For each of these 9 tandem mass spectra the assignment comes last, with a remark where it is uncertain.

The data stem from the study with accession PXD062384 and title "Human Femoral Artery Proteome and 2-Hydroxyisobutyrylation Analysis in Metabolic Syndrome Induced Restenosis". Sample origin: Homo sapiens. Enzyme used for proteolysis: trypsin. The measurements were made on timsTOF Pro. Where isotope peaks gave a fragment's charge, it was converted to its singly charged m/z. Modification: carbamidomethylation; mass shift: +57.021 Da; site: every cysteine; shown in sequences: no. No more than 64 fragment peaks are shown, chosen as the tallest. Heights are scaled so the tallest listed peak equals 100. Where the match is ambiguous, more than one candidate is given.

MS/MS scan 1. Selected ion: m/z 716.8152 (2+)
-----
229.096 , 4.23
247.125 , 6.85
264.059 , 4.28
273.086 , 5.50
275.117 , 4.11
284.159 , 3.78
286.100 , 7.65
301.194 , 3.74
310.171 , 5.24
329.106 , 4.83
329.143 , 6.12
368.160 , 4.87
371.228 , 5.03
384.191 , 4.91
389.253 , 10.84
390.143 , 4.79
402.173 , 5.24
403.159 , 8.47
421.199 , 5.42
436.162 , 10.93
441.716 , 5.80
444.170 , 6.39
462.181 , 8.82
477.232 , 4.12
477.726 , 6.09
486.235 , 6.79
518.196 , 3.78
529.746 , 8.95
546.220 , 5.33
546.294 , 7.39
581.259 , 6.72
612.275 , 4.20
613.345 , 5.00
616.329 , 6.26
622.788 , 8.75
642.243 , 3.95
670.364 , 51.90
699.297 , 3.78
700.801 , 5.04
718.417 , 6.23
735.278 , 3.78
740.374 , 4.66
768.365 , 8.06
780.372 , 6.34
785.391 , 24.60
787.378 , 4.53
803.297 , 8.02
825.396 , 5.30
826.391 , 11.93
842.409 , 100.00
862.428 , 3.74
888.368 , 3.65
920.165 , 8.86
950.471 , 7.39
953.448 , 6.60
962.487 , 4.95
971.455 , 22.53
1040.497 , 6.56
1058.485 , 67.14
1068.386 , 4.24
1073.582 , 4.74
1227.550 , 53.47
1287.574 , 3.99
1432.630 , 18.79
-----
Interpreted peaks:
389.253 y3 +TIR
613.345 y5 +SH
670.364 y6 +G
785.391 y7 +N(+0.98)
842.409 y8 +G
971.455 y9 +E
486.235 y9^2+
1058.485 y10 +S
529.746 y10^2+
622.788 y11^2+ +W
462.181 b4
768.365 y7-17
384.191 y7-18^2+
825.396 y8-17
953.448 y9-18
477.232 y9-18^2+
1227.550 y11-17
444.170 b4-18
1432.630 prec
403.159 int. WSE
Ranking: {"GMWSEGN(+0.98)GSHTIR": 0.99}

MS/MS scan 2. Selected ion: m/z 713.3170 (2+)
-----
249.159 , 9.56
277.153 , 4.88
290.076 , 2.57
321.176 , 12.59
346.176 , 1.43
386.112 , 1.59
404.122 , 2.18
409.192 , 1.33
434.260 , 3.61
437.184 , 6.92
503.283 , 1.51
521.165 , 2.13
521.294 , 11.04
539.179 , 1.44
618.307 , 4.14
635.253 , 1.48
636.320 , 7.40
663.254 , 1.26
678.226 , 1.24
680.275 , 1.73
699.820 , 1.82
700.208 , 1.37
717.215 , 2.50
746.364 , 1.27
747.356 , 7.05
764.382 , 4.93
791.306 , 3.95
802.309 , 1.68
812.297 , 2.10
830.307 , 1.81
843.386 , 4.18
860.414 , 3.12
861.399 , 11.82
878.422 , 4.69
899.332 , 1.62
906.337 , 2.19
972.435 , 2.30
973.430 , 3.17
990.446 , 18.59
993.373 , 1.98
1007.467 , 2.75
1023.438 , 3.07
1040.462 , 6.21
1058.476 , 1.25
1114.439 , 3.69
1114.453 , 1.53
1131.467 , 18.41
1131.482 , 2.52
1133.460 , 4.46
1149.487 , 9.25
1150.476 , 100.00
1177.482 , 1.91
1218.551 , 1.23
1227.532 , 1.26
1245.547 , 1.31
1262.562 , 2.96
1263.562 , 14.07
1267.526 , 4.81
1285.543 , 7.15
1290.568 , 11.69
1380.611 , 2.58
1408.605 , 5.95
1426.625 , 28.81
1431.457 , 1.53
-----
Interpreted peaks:
321.176 y3 +SSK
434.260 y4 +I
521.294 y5 +S
636.320 y6 +D
764.382 y7 +Q
878.422 y8 +N
1149.487 y10 +CE(-18.01)
1262.562 y11 +I
277.153 b2 +YI
437.184 b3 +C
503.283 y5-18
618.307 y6-18
746.364 y7-18
747.356 y7-17
860.414 y8-18
861.399 y8-17
972.435 y9-17
1131.467 y10-18
1245.547 y11-17
249.159 a2
409.192 a3
386.112 int. CE(-18.01)N
Ranking: {"YICE(-18.01)NQDSISSK": 0.85}

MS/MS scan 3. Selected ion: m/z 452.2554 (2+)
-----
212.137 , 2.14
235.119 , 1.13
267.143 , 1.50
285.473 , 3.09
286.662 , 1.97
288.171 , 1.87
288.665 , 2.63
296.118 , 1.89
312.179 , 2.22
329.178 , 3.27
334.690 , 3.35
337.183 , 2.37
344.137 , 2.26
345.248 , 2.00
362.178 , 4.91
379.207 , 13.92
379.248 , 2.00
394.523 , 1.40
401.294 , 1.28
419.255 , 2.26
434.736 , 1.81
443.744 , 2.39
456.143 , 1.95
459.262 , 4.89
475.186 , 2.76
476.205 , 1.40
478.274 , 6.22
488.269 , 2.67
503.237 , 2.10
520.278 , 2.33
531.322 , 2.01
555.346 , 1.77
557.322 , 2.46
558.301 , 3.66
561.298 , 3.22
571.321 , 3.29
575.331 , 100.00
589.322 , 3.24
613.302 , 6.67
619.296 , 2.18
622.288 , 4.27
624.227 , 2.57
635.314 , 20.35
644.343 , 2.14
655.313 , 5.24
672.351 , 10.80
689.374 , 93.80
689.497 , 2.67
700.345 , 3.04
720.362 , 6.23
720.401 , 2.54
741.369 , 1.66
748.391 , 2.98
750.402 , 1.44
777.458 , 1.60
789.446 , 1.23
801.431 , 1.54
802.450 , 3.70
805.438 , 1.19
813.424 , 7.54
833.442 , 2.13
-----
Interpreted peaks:
379.207 y3 +FGR
478.274 y4 +V
575.331 y5 +P
288.171 y5^2+
689.374 y6 +N
802.450 y7 +L
329.178 b3 +TLN
362.178 y3-17
558.301 y5-17
672.351 y6-17
443.744 prec-17^2+
Ranking: {"TLNPVFGR": 0.99}

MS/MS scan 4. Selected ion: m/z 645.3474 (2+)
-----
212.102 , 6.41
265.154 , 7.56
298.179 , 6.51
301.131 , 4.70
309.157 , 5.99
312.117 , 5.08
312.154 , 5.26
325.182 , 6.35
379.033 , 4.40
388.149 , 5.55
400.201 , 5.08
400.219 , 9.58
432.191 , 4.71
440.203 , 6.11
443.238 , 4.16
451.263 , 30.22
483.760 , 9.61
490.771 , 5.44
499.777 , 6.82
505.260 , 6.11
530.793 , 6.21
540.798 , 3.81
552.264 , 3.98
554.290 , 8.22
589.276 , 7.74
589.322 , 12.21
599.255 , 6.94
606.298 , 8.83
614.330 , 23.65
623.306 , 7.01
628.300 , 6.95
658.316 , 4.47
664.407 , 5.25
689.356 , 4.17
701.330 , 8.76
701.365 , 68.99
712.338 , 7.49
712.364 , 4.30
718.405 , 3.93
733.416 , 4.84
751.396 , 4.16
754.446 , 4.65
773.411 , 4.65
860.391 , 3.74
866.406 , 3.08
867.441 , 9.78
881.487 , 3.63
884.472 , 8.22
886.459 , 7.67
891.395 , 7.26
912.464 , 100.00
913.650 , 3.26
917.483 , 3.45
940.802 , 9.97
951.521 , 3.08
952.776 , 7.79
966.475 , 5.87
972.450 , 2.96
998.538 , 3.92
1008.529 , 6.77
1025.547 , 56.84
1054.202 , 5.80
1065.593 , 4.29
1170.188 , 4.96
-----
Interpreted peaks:
265.154 y2 +VF
451.263 b4
614.330 b5 +Y
701.365 b6 +S
912.464 b8 +PN
1025.547 b9 +L
1008.529 b9-17
554.290 b10-17^2+
212.102 int. PN
301.131 int. HY
400.201 int. VHY
Ranking: {"TIVHYSPNLVF": 0.98}

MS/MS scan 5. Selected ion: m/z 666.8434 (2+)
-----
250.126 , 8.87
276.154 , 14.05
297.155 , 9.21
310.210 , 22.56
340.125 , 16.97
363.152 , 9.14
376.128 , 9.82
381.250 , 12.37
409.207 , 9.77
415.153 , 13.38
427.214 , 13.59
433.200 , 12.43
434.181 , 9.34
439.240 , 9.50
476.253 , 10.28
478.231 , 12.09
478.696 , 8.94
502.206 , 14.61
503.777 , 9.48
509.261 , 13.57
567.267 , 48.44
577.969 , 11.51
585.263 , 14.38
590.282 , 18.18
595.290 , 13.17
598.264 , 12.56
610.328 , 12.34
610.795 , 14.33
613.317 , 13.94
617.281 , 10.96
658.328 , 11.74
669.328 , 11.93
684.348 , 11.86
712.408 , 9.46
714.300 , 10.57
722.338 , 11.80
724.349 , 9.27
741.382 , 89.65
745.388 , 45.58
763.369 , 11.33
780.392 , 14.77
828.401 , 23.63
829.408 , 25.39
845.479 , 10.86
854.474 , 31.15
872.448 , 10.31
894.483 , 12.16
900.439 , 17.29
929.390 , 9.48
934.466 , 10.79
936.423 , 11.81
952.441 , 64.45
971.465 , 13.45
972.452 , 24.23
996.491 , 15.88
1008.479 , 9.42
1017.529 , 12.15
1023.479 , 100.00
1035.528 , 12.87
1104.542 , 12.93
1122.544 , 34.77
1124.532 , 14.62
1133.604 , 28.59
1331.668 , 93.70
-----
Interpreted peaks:
780.392 y6
952.441 y8 +GD
1023.479 y9 +A
1122.544 y10 +V
310.210 b3 +(+26.02)-AIV
381.250 b4 +A
894.483 b9
763.369 y6-17
1104.542 y10-18
658.328 prec-17^2+
Ranking: {"(+26.02)-AIVAGDQNVEYK": 0.35}

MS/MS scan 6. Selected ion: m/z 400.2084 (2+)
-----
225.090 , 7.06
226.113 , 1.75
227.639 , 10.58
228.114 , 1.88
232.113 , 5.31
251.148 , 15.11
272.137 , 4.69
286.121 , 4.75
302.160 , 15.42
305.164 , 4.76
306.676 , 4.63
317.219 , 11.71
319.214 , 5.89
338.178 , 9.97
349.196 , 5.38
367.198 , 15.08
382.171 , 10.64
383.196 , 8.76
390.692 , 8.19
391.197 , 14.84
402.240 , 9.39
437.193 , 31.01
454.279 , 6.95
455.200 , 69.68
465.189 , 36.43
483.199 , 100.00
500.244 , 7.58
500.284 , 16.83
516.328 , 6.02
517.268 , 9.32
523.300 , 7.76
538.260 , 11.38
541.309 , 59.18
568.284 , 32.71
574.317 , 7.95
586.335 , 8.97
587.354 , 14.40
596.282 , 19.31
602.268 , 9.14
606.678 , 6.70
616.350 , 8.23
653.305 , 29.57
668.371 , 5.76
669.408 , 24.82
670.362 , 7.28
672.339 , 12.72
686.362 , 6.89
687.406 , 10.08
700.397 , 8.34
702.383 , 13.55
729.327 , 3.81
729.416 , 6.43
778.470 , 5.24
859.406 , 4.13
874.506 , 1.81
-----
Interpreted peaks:
317.219 y3 +LGK
454.279 y4 +H
541.309 y5 +S
483.199 b4
596.282 b5 +L
653.305 b6 +G
523.300 y5-18
670.362 y6-18
465.189 b4-18
568.284 a5
Ranking: {"E(-18.01)FSHLGK": 0.75}

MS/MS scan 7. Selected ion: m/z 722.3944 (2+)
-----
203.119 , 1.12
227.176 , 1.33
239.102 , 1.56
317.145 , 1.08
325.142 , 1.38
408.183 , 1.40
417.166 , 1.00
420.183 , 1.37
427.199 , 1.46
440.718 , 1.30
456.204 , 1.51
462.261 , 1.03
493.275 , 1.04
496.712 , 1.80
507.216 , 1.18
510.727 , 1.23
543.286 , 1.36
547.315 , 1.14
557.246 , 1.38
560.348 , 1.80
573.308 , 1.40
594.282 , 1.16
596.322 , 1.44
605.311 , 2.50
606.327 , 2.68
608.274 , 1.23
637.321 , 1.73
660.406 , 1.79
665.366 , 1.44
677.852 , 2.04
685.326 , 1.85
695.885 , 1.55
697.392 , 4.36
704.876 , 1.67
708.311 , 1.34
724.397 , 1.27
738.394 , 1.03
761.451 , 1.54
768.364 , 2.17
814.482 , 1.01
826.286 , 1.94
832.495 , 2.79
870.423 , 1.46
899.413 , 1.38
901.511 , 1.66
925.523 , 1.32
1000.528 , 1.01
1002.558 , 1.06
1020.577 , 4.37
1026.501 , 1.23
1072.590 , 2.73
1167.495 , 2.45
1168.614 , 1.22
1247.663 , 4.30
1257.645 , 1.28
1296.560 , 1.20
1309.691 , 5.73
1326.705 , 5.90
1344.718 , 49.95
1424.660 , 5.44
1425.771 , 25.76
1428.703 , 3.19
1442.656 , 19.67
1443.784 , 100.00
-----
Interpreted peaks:
547.315 y5
660.406 y6 +L
761.451 y7 +T
832.495 y8 +A
1020.577 y10 +TS
1247.663 y13 +GTS(-18.01)
1344.718 y14 +P
1168.614 b13
814.482 y8-18
901.511 y9-18
1002.558 y10-18
1326.705 y14-18
594.282 b7-18
1443.784 prec
Ranking: {"VPGTS(-18.01)TSATLTGLTR": 0.35, "VPGT(-18.01)STSATLTGLTR": 0.35, "VPGTSTS(-18.01)ATLTGLTR": 0.20}

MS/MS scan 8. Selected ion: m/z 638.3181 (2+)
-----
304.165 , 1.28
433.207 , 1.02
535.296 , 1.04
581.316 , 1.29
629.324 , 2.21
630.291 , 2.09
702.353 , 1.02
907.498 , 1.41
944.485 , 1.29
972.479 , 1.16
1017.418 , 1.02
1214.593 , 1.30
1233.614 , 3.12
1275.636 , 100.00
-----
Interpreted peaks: no assignments
Ranking: no confident match

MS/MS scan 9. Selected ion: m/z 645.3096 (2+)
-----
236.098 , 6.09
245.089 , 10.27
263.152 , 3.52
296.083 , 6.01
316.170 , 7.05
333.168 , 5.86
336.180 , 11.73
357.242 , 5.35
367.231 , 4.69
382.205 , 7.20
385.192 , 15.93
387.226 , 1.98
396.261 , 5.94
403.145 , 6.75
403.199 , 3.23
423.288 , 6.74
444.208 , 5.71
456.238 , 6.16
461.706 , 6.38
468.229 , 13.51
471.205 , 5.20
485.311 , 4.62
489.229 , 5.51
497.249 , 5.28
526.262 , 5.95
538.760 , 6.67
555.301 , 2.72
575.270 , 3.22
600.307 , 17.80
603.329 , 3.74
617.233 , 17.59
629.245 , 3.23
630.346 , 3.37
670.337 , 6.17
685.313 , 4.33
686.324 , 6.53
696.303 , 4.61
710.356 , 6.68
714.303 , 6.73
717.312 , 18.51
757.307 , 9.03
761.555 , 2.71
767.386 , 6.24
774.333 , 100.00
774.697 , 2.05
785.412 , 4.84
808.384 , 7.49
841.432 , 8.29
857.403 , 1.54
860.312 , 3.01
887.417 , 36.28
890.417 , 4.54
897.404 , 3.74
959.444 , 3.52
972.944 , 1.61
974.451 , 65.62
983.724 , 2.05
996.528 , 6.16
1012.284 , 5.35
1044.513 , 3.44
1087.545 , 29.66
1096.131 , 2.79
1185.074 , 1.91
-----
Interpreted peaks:
717.312 y6
774.333 y7 +G
887.417 y8 +L
444.208 y8^2+
974.451 y9 +S
316.170 b3 +AML
403.199 b4 +S
468.229 y4-18
629.245 y5-17
757.307 y7-17
385.192 b4-18
555.301 b6-18
Ranking: {"AMLSLGACSHSR": 0.90}